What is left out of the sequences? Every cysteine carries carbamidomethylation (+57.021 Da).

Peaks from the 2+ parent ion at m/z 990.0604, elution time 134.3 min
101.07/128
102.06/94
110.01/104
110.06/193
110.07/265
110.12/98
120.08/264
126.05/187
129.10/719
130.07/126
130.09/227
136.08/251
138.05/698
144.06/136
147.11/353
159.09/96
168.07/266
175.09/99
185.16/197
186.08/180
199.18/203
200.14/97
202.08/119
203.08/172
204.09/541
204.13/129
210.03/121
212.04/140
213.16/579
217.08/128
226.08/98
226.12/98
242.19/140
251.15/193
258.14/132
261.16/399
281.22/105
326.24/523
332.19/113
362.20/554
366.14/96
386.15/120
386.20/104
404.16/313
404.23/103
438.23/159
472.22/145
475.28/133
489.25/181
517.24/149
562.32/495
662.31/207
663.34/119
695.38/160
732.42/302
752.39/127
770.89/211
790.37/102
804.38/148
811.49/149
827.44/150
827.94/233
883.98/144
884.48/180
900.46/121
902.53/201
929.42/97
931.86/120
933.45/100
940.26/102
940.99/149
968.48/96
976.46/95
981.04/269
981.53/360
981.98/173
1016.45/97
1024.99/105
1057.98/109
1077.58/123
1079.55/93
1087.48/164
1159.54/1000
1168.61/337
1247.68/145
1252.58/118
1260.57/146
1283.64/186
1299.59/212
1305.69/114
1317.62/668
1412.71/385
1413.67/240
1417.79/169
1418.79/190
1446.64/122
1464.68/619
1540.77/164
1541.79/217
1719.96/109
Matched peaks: 102.06 -> imm. E, 110.07 -> imm. H, 129.10 -> y1-H2O, 130.09 -> y1-NH3, 147.11 -> y1, 185.16 -> a2, 204.13 -> y2, 213.16 -> b2, 258.14 -> GIS internal, 261.16 -> y3, 326.24 -> b3, 362.20 -> y4, 475.28 -> y5, 562.32 -> y6, 732.42 -> y8, 770.89 -> y15^2, 811.49 -> b7, 827.44 -> y16^2, 827.94 -> y16^2 13C, 883.98 -> y17^2, 884.48 -> y17^2 13C, 902.53 -> y10, 981.04 -> parent-H2O^2, 981.53 -> parent-NH3^2, 1077.58 -> b9, 1168.61 -> y12, 1247.68 -> b11, 1283.64 -> y13, 1412.71 -> y14, 1417.79 -> b13, 1418.79 -> b13 13C, 1540.77 -> y15, 1541.79 -> y15 13C
Proposed peptide: VLLLKEDHEGLGISITGGK
Confidence: very strong
Competing matches: none in contention
Modifications: none
Calculated monoisotopic mass: 1978.1099 Da
Bond coverage: 14 of 18
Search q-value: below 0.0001
Source protein: Golgi-associated PDZ and coiled-coil motif-containing protein (GOPC, Q9HD26)

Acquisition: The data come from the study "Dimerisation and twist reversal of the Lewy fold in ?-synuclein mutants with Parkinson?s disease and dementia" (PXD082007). Species of origin: Homo sapiens. The sample: material: brain; extract: sarkosyl-insoluble fraction; clinical group: Parkinson's disease; method: label-free LC-MS/MS, Q Exactive Plus. The digest was prepared with trypsin. For these spectra the fragmentation method was HCD.